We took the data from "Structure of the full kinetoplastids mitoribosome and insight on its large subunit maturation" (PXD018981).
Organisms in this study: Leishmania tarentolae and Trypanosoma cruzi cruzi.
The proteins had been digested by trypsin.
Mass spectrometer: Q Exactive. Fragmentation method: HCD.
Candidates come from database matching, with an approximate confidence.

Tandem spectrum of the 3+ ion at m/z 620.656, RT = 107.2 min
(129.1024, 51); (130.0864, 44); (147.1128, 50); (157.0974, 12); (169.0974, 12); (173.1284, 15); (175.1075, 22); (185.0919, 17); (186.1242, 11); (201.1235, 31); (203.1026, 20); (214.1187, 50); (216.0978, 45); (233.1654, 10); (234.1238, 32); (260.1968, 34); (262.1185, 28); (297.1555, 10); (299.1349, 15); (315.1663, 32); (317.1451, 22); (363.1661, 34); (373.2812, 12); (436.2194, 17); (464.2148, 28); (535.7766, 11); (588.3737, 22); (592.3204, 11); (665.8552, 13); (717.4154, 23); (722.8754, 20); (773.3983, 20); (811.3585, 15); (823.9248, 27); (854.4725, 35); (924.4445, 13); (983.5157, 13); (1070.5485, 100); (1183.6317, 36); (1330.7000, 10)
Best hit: GGVTTNFISEHESQLLK
Estimated confidence: 99%
Other possibilities: n/a
Bond coverage: 13 of 16
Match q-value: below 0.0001
From protein: Methylcrotonoyl-coa carboxylase biotinylated subunitprotein-like protein (LtaPh_3136200, A0A640KPA4)
Position in protein: 501-517
Protein's organism: Leishmania tarentolae
Measured neutral mass: 1858.946 Da
Stretches of unproven order: G1-V3, S13-Q14
Identified fragments:
(129.1024, 51) [y1-H2O]; (130.0864, 44) [y1-NH3]; (147.1128, 50) [y1]; (157.0974, 12) [internal GV]; (169.0974, 12) [unassigned]; (173.1284, 15) [internal VT-CO]; (175.1075, 22) [internal TT-CO]; (185.0919, 17) [internal TT-H2O]; (186.1242, 11) [a3]; (201.1235, 31) [internal VT]; (203.1026, 20) [internal TT]; (214.1187, 50) [b3]; (216.0978, 45) [internal TN]; (233.1654, 10) [unassigned]; (234.1238, 32) [internal NF-CO]; (260.1968, 34) [y2]; (262.1185, 28) [internal NF]; (297.1555, 10) [b4-H2O]; (299.1349, 15) [internal TTN-H2O]; (315.1663, 32) [b4]; (317.1451, 22) [internal TTN]; (363.1661, 34) [internal TNF]; (373.2812, 12) [y3]; (436.2194, 17) [unassigned]; (464.2148, 28) [internal TTNF]; (535.7766, 11) [y9++]; (588.3737, 22) [y5]; (592.3204, 11) [y10++]; (665.8552, 13) [y11++]; (717.4154, 23) [y6]; (722.8754, 20) [y12++]; (773.3983, 20) [y13++]; (811.3585, 15) [unassigned]; (823.9248, 27) [y14++]; (854.4725, 35) [y7]; (924.4445, 13) [unassigned]; (983.5157, 13) [y8]; (1070.5485, 100) [y9]; (1183.6317, 36) [y10]; (1330.7000, 10) [y11]